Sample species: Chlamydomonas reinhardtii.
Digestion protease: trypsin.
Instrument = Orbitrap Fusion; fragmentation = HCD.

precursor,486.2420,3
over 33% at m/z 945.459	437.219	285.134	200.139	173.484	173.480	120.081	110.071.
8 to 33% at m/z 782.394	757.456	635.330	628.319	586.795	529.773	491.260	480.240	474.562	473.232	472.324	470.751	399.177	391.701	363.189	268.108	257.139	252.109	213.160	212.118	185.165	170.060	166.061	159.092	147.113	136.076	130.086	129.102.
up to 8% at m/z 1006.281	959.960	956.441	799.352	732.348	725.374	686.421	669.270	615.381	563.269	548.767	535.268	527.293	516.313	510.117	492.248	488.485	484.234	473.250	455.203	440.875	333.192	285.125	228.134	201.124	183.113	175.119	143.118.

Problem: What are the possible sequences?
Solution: FHNIYGPHGTWK, 99%

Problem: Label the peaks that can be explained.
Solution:
m/z 147.113: y1
m/z 333.192: y2
m/z 491.260: y4
m/z 628.319: y5
m/z 725.374: y6
m/z 363.189: y6++
m/z 782.394: y7
m/z 391.701: y7++
m/z 945.459: y8
m/z 473.232: y8++
m/z 529.773: y9++
m/z 586.795: y10++
m/z 437.219: y11+++
m/z 285.134: b2
m/z 399.177: b3
m/z 732.348: b6
m/z 129.102: y1-H2O
m/z 130.086: y1-NH3
m/z 473.250: y4-H2O
m/z 257.139: a2
m/z 480.240: precursor-H2O+++
m/z 200.139: int(NI-CO)
m/z 228.134: int(NI)
m/z 252.109: int(HN)
m/z 455.203: int(YGPH)
m/z 110.071: immonium H
m/z 120.081: immonium F
m/z 136.076: immonium Y
m/z 159.092: immonium W